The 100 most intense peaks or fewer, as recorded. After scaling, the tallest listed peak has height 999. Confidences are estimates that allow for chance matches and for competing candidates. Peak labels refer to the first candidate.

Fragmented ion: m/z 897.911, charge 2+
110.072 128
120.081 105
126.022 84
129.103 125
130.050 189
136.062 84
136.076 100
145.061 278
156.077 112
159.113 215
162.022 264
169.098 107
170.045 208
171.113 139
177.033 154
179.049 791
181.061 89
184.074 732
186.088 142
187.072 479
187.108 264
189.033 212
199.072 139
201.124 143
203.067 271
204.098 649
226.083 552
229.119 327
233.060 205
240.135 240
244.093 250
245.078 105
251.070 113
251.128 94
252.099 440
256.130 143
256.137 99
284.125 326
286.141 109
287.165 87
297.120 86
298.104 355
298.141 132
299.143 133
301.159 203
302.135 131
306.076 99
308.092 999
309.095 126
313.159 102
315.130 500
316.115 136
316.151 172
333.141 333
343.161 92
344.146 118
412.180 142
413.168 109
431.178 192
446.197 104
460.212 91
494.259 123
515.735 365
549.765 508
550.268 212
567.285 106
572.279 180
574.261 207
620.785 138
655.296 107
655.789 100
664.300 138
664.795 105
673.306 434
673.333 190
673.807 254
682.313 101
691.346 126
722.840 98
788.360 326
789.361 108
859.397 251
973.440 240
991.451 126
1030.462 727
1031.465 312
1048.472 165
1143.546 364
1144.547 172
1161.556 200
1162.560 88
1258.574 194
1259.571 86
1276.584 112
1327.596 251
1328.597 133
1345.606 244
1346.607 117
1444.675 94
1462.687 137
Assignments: y2 +NA at 204.098 | y3 +E at 333.141 | b6 at 691.346 | b9 +DAN at 991.451 | b10 +G at 1048.472 | b11 +I at 1161.556 | b12 +D at 1276.584 | b13 2+ +S at 682.313 | b14 +V at 1462.687 | y2-H2O at 186.088 | y2-NH3 at 187.072 | y3-H2O at 315.130 | y3-NH3 at 316.115 | b5-H2O at 574.261 | b6-H2O at 673.333 | b7-H2O at 788.360 | b8-H2O at 859.397 | b9-H2O at 973.440 | b10-H2O at 1030.462 | b10-H2O 2+ at 515.735 | b11-H2O at 1143.546 | b11-H2O 2+ at 572.279 | b12-H2O at 1258.574 | b13-H2O at 1345.606 | b13-H2O 2+ at 673.306 | b14-H2O at 1444.675 | b14-H2O 2+ at 722.840 | int. DSV-H2O at 284.125 | int. VDA at 286.141 | int. IDS-H2O at 298.141 | int. DSV at 302.135 | int. IDS at 316.151 | int. VEN at 343.161 | int. DSVE at 431.178 | immonium H at 110.072 | b13-H2O 2+ isotope at 673.807 | b7-H2O isotope at 789.361 | b10-H2O isotope at 1031.465 | b11-H2O isotope at 1144.547 | b11 isotope at 1162.560 | b12-H2O isotope at 1259.571 | b13-H2O isotope at 1346.607
Peptide matches:
  EPDIHVDANGIDSVENA, very high, 99%
Modified residues: none; Chemical formula: C74H115N21O31; Calculated mass: 1793.8068 Da; Intensity explained: 44%; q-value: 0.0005; Protein: Glycerophosphocholine phosphodiesterase GPCPD1 (Gpcpd1, Q8C0L9); Protein positions: 659-675; Species: Mus musculus; Residues whose order the peaks leave open: E1-V6, D7-N9, N16-A17

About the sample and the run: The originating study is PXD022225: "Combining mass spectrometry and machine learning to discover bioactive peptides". The origin of the sample is Mus musculus. Take into account that no protease digestion was applied to these peptides. Fragmentation mode: HCD.